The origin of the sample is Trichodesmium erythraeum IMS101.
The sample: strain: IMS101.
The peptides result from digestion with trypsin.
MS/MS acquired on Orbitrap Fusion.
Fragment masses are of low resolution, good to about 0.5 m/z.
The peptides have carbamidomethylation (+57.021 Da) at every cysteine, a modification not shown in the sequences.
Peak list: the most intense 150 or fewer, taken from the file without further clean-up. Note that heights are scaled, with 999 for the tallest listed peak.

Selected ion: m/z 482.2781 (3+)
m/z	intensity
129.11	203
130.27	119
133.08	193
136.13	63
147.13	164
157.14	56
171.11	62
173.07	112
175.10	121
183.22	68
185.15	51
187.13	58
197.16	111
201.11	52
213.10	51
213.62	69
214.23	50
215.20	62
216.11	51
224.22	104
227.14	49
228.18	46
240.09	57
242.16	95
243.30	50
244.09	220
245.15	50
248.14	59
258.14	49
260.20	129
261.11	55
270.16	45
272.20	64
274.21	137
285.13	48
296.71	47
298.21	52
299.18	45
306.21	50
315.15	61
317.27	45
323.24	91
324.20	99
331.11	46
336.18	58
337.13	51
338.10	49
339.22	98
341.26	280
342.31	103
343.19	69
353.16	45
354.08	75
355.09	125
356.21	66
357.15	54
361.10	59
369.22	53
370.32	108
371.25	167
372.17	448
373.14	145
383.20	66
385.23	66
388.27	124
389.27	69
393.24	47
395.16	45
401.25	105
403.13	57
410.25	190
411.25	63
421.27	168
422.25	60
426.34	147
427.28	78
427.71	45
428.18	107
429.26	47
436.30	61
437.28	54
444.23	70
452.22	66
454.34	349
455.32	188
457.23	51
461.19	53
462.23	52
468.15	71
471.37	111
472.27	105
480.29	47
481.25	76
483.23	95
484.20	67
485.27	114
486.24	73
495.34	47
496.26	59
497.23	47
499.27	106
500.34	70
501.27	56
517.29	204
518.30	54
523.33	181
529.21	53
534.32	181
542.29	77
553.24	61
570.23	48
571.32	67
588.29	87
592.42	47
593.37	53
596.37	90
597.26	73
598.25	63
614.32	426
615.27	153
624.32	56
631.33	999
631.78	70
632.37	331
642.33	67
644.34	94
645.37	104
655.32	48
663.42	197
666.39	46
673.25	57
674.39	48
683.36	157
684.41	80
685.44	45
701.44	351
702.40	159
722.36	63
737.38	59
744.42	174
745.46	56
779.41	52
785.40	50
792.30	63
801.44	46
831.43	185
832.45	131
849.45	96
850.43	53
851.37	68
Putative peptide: KLVICSINEQIK
Est. probability: 0.99
Modifications: only the fixed ones
Chemical formula: C63H113N17O19S
Residues whose order the peaks leave open: K1-L2
Labelled peaks:
  129.11 y1-H2O+
  147.13 y1+
  224.22 b2-H2O+
  242.16 b2+
  260.20 y2+
  323.24 b3-H2O+
  324.20 b3-NH3+
  341.26 b3+
  371.25 y3-NH3+
  388.27 y3+
  426.34 a4+
  454.34 b4+
  499.27 y4-H2O+
  517.29 y4+
  518.30 y4+ 13C
  596.37 b5-H2O+
  614.32 b5+
  615.27 b5+ 13C
  631.33 y5+
  683.36 b6-H2O+
  701.44 b6+
  702.40 b6+ 13C
  744.42 y6+
  745.46 y6+ 13C
  831.43 y7+